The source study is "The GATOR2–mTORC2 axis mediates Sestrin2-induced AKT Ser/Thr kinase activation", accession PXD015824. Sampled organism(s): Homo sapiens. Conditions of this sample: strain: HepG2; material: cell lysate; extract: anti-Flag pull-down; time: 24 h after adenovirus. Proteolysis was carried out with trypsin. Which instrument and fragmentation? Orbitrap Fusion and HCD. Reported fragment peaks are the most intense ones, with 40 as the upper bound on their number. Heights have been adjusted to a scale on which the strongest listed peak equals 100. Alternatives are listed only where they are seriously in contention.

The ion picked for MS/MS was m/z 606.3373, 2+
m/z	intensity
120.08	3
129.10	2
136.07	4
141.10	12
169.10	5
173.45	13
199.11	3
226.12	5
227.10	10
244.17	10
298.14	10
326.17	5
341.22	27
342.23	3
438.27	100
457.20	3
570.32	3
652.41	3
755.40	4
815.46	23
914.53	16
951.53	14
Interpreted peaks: 244.17 y(2), 341.22 y(3), 438.27 y(4), 129.10 y(1)-H2O, 120.08 F immonium
Peptide matches:
* KAFIGC(cam)PPPPK [80%]
Neutral mass: 1210.660 Da